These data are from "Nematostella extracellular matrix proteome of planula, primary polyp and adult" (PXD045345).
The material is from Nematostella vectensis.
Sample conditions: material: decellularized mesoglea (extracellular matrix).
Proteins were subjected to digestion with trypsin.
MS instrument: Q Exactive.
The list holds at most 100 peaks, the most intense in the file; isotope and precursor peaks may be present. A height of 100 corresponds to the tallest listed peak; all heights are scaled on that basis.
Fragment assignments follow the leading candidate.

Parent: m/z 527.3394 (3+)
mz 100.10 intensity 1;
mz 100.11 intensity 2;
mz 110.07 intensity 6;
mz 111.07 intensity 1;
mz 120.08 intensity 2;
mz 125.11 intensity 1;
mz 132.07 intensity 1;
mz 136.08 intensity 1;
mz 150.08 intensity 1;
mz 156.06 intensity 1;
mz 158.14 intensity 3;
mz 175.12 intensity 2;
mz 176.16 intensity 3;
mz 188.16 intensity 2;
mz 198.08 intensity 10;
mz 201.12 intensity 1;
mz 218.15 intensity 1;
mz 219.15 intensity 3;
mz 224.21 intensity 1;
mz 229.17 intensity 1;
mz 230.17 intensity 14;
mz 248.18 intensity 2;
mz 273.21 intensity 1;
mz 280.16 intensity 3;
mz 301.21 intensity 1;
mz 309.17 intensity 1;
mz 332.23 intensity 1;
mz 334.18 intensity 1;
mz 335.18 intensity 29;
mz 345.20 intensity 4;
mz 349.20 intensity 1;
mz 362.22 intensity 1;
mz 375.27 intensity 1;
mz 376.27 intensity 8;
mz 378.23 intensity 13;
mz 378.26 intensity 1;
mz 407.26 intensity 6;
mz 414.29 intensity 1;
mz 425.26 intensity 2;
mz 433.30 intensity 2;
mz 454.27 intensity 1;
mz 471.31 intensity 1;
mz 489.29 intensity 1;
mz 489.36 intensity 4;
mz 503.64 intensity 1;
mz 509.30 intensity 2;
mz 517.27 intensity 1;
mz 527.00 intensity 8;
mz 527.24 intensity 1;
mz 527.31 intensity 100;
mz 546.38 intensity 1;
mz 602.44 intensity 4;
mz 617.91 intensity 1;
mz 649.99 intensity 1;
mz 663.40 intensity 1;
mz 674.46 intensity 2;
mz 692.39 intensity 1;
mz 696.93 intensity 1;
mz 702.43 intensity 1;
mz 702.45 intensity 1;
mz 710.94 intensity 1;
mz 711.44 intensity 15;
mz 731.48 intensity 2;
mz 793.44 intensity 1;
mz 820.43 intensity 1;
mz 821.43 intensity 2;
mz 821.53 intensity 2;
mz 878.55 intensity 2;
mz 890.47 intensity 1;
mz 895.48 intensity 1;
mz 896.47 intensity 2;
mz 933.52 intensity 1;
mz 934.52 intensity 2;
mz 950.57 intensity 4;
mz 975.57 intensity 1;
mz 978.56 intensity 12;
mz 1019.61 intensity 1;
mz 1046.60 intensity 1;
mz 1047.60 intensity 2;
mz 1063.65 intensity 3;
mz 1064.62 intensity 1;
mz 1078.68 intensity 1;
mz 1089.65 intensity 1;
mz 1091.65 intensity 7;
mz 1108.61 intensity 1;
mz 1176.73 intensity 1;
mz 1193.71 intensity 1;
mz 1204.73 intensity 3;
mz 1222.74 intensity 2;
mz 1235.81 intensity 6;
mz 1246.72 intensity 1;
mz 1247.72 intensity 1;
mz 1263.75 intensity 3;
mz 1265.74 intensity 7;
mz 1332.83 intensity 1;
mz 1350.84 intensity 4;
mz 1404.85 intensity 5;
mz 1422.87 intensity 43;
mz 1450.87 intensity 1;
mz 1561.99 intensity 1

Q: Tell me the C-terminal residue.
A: The residue is lysine (K).

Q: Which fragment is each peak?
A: 230.17: cleaved tag, 978.56: b4+, 376.27: y1+, 1091.65: b5+, 1235.81: y6+, 345.20: b1+, 602.44: y3+, 950.57: a4+, 489.36: y2+, 1204.73: b6+, 1063.65: a5+, 821.53: a3+, 674.46: a2+, 731.48: y4+, 878.55: y5+, 120.08: immonium F, 425.26: b3++, 702.45: b2+, 1176.73: a6+

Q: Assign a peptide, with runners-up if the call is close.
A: [TMT6plex]-DK[TMT6plex]FELIK[TMT6plex]
Est. probability: 99%